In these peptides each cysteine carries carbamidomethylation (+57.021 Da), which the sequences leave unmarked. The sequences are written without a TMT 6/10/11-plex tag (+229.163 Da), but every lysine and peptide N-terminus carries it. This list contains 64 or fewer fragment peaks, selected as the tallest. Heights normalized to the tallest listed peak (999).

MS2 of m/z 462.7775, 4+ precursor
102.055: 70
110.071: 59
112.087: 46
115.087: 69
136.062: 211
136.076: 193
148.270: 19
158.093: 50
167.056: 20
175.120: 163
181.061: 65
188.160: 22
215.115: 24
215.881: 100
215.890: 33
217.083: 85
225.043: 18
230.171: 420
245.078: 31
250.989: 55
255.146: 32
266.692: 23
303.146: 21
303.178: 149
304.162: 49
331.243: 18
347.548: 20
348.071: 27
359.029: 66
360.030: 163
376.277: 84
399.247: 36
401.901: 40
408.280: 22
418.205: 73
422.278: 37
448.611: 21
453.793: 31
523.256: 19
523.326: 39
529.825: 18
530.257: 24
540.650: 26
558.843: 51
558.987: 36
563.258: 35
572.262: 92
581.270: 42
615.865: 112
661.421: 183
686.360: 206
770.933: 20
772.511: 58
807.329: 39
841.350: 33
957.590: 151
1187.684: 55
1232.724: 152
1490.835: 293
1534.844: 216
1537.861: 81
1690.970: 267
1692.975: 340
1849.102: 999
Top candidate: GKQANTEERK (90%)
Theoretical neutral mass: 1847.0833 Da
Error: -1.3 ppm
Intensity explained: 18%
Bonds covered: 7 of 9
Source protein: Gelsolin (GSN, P06396)
Taxon: Homo sapiens
Measured neutral mass: 1847.081 Da
Peaks accounted for:
  102.055 imm E
  112.087 imm R-NH3
  230.171 cleaved tag
  266.692 y2++
  376.277 y1+
  422.278 b4++
  529.825 b6++
  661.421 y3+
  772.511 b3+
  957.590 b5+
  1187.684 b7+

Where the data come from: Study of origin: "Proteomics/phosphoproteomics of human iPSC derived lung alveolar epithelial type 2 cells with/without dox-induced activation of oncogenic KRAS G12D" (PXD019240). Species sampled: Homo sapiens. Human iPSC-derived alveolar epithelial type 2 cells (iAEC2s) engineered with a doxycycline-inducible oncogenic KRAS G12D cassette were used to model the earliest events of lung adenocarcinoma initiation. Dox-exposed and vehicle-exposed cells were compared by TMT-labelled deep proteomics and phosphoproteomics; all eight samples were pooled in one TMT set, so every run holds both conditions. The sample: strain: iPSC line with NKX2-1 GFP and SFTPC tdTomato reporters; material: iPSC-derived alveolar epithelial type 2 cells; genotype: doxycycline-inducible KRAS G12D in AAVS1; extract: whole proteome; tmt mix: doxycycline vs vehicle. The digest was prepared with trypsin. Run on Q Exactive HF-X. Processing: isotope clusters collapsed and converted to charge 1; other peaks left as measured.